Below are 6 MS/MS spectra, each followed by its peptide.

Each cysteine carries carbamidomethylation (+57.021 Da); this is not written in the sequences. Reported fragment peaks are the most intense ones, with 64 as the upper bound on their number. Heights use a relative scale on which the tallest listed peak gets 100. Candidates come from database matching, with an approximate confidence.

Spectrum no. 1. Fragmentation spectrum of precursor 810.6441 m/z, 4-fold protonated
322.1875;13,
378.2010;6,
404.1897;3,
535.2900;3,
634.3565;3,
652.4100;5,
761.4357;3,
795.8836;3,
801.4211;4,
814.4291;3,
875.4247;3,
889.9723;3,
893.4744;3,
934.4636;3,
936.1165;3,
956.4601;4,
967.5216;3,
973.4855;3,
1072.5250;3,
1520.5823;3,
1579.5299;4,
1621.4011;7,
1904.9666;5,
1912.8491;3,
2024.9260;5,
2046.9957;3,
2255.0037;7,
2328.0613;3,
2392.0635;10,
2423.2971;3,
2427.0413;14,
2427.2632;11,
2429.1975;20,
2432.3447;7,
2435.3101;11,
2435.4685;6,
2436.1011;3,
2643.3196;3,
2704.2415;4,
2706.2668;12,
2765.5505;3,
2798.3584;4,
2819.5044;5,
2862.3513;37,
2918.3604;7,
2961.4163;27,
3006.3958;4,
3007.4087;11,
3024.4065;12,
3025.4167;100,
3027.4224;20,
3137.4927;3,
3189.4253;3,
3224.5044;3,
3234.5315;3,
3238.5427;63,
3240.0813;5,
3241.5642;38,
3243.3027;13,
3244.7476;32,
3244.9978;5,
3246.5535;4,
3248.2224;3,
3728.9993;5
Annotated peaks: y2 322.19, y15 2024.93, y17 2255.00, y18 2392.06, y21 2706.27, y23 2862.35, y24 3025.42, b3 378.20, b24 2918.36, y8-NH3 1072.53, y18-CH4SO 2328.06, y23-CH4SO 2798.36, y24-CH4SO 2961.42, y24-H2O 3007.41, b10-NH3²⁺ 535.29
Suggested sequence: TIYGVSKVHTELM[+15.9949]GEYYYYRYGLDFR [90%]
Protein match: L-threonine 3-dehydrogenase, mitochondrial (Tdh, Q8K3F7) | Precursor neutral mass: 3238.547 Da

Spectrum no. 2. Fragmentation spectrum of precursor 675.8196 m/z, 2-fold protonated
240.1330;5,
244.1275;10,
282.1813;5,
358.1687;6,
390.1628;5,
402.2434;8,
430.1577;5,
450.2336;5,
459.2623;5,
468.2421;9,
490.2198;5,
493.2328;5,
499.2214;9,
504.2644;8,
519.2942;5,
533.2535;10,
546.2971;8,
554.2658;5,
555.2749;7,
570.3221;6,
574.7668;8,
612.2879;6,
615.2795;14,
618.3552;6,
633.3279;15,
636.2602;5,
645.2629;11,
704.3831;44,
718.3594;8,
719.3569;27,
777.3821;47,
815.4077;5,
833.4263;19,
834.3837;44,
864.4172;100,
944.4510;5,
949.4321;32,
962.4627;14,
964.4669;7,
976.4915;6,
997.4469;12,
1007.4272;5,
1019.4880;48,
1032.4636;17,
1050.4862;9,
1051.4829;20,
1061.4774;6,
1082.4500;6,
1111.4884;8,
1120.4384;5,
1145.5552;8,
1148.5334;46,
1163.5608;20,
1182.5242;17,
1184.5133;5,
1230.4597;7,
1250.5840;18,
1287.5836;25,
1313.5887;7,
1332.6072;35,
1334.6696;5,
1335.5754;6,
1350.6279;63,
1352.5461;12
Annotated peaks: y4 504.26, y6 704.38, y7 833.43, y8 962.46, y9 1019.49, y10 1148.53, y10²⁺ 574.77, y7-H2O 815.41, y8-H2O 944.45, precursor 1350.63
Suggested sequence: TTEGEESLEVEK [99%]
Protein match: Paralemmin-3 (Palm3, A2TJV2) | Precursor neutral mass: 1349.625 Da

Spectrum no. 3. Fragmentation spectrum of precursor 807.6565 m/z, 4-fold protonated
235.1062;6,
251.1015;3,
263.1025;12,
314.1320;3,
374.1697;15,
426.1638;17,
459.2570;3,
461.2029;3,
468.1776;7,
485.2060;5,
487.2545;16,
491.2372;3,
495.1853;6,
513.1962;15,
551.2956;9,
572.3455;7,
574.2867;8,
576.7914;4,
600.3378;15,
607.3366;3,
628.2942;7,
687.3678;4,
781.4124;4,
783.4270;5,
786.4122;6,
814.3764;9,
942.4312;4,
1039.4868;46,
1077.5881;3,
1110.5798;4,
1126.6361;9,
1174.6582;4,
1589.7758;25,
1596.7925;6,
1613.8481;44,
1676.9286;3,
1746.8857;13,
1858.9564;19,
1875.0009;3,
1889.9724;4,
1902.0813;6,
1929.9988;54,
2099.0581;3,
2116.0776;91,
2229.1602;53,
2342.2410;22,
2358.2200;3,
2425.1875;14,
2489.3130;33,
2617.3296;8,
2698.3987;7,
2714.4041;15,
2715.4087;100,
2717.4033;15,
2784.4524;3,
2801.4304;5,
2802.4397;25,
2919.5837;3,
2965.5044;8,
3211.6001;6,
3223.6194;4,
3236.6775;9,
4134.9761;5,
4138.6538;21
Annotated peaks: y4 491.24, y5 628.29, y6 814.38, y7 942.43, y8 1039.49, y9²⁺ 576.79, y13 1589.78, y15 1858.96, y16 1930.00, y17 2116.08, y18 2229.16, y19 2342.24, y19³⁺ 781.41, y20 2489.31, y22 2715.41, y23 2802.44, y24 2965.50, b2 263.10, b3 426.16, b4 513.20, y17-NH3 2099.06, y22-NH3 2698.40, y23-H2O 2784.45, b4-H2O 495.19, a2 235.11, int YS 251.10, int SPE 314.13, int PEF 374.17, int SPEF 461.20, int PEFL 487.25, int PPGWL 551.30, int PEFLL 600.34, int PEFLLW 786.41
Suggested sequence: FDYSPEFLLWALRPPGWLPQWHCGVR [99%]
Protein match: Glycylpeptide N-tetradecanoyltransferase 1 (Nmt1, O70310) | Precursor neutral mass: 3226.597 Da

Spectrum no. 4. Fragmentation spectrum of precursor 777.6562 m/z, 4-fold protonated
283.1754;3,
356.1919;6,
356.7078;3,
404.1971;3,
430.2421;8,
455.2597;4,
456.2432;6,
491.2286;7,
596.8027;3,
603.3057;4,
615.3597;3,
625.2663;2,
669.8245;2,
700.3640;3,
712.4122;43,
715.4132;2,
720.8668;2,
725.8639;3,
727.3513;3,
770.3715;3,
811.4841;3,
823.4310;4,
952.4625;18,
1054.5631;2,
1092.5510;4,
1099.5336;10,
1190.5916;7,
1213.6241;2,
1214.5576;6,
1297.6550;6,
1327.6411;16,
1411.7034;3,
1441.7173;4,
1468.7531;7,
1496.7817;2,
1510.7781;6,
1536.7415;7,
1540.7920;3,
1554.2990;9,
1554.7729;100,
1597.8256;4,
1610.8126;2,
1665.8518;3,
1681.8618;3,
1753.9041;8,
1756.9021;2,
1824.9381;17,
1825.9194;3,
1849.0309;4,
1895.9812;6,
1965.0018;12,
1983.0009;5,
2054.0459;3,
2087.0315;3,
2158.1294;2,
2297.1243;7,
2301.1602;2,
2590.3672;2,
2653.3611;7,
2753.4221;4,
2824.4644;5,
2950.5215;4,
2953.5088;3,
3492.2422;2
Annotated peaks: y3 430.24, y5 615.36, y6 712.41, y6²⁺ 356.71, y7 811.48, y9 1054.56, y15 1496.78, y16 1597.83, y22 2158.13, y26 2653.36, b4 356.19, b5 455.26, b14 1411.70, b15 1510.78, b18 1753.90, b19 1824.94, b20 1895.98, b21 1983.00, b22 2054.05, b24 2297.12, b17-NH3 1665.85, b21-H2O 1965.00, precursor²⁺ 1554.30, int KPG 283.18
Suggested sequence: GVQAVM[+15.9949]GYKPGHGLVTAAAASAENVPGKPWK [99%]
Protein match: Large subunit GTPase 1 homolog (Lsg1, Q3UM18) | Precursor neutral mass: 3106.596 Da

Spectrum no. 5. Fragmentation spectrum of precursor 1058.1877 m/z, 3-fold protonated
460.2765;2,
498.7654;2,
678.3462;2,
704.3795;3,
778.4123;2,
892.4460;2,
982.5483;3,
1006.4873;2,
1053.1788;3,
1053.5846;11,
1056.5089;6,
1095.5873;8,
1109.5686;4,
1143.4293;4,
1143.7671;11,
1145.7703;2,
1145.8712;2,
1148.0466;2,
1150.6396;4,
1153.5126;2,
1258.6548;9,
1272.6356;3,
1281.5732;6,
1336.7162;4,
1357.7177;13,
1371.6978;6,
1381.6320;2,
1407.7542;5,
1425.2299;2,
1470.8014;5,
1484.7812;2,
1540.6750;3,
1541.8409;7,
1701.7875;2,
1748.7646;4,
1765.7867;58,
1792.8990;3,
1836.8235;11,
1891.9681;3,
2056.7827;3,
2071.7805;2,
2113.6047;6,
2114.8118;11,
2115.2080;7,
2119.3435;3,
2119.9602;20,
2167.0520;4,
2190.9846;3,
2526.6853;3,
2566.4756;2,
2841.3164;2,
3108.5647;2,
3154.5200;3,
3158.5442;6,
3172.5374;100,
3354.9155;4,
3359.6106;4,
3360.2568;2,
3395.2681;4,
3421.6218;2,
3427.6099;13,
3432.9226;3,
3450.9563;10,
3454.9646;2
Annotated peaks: y4 460.28, y6 678.35, y8 892.45, y9 1006.49, y10 1153.51, y11 1281.57, y13 1540.68, y15 1765.79, y16 1836.82, y18 2119.96, y19 2190.98, b8 982.55, b9 1053.58, b10 1150.64, b11 1336.72, b12 1407.75, b12²⁺ 704.38, b15 1792.90, b16 1891.97, b18 2167.05, y15-CH4SO 1701.79, y15-NH3 1748.76, y24-H2O 2841.32, precursor 3172.54
Suggested sequence: SLLVVHFWAPWAPQCVQM[+15.9949]NDVM[+15.9949]AELAK [99%]
Protein match: Glutaredoxin-3 (Glrx3, Q9CQM9) | Precursor neutral mass: 3171.541 Da

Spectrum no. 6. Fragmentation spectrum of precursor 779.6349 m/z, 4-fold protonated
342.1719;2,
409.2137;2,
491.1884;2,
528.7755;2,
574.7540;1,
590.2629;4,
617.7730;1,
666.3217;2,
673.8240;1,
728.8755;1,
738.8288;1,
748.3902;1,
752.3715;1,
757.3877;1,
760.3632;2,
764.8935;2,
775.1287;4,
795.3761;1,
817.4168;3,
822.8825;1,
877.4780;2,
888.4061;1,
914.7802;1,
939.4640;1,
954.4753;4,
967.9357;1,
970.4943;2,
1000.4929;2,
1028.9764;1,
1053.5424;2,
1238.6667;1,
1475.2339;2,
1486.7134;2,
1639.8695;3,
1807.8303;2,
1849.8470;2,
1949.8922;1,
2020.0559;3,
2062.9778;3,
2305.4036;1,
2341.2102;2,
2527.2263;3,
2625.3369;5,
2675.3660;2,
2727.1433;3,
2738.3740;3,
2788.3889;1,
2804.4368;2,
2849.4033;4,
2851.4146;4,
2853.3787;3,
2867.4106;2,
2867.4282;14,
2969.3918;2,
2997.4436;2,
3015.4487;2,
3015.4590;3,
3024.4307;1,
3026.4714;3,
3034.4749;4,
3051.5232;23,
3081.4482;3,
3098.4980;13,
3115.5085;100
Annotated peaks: y7 817.42, y7²⁺ 409.21, y8 954.48, y9 1053.54, y15 1639.87, y23 2625.34, y25 2867.43, b4 491.19, b5 590.26, b10²⁺ 617.77, b12²⁺ 738.83, b13²⁺ 795.38, b15 1807.83, b17 1949.89, b18 2062.98, b26 2969.39, y24-CH4SO 2675.37, y25-H2O 2849.40, y26-NH3 2997.44, precursor-H2O⁴⁺ 775.13, precursor 3115.51
Suggested sequence: TM[+15.9949]QNVQNHQHEIIAM[+15.9949]AALVHHSFALDK [90%]
Protein match: DNA polymerase alpha catalytic subunit (Pola1, P33609) | Precursor neutral mass: 3114.510 Da

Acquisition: The sample derives from Mus musculus. Protease: trypsin. The instrument in this experiment was timsTOF Pro. Processing: isotope clusters collapsed and converted to charge 1; other peaks left as measured.